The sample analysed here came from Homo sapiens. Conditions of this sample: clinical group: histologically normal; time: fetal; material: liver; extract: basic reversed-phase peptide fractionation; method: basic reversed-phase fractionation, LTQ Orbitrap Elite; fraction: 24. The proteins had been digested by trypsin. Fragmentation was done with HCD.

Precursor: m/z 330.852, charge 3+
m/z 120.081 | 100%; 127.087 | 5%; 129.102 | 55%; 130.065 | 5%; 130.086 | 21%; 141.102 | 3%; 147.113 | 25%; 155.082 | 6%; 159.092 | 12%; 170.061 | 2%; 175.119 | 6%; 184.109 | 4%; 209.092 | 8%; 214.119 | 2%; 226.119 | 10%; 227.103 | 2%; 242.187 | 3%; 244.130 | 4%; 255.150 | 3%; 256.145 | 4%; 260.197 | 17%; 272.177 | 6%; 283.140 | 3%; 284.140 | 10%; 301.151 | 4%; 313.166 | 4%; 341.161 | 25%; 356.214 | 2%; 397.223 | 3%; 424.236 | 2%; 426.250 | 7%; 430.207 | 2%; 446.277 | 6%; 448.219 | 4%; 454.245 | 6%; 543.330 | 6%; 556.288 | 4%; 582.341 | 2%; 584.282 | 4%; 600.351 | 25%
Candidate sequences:
1. FDKGPWLK [0.99]
Modifications: none | Molecular formula: C49H71N11O11 | Explained intensity: 82% | Protein: NADH dehydrogenase [ubiquinone] 1 alpha subcomplex subunit 10, mitochondrial (NDUFA10, O95299) | Protein positions: 278-285 | Taxon: Homo sapiens | Measured neutral mass: 989.534 Da
Peak identities: y1 = 147.113, y2 = 260.197, y3 = 446.277, y4 = 543.330, y5 = 600.351, b4 = 448.219, y1-H2O = 129.102, y1-NH3 = 130.086, y2-H2O = 242.187, y6-NH3(2+) = 356.214, b4-H2O = 430.207, internal GP-CO = 127.087, internal GP = 155.082, internal DK = 244.130, internal PW-CO = 256.145, internal PW = 284.140, internal DKG = 301.151, internal GPW = 341.161, internal PWL = 397.223, internal GPWL = 454.245, immonium F = 120.081, immonium W = 159.092